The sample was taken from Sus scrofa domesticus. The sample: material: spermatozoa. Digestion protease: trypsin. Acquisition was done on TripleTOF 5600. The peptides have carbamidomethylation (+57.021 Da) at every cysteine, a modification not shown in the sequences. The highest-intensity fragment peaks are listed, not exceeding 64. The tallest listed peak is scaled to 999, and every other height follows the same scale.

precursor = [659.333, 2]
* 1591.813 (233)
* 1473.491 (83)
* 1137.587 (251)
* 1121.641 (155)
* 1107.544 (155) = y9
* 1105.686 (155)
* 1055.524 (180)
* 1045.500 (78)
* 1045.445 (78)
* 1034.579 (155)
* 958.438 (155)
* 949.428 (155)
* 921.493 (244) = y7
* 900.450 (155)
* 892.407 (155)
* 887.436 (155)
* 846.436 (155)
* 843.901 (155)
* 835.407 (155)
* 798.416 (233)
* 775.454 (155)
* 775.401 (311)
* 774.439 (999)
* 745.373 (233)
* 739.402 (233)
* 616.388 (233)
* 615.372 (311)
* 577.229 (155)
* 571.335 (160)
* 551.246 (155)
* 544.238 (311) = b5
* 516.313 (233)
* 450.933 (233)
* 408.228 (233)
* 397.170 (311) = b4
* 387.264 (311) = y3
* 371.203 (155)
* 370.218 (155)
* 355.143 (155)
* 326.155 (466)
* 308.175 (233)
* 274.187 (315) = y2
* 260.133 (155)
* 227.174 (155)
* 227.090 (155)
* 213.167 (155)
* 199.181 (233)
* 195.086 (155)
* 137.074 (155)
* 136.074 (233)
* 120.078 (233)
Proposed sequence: (-17.03)-QVDAFCQVIVR (0.99)
PTMs: cyclisation to pyroglutamate on the N-terminus | Molecular formula: C58H92N16O17S | Intensity explained: 15% | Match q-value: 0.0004 | Taxon: Sus scrofa | Order taken from the database: Q1-V2, D3-A4, C6-V8, V10-R11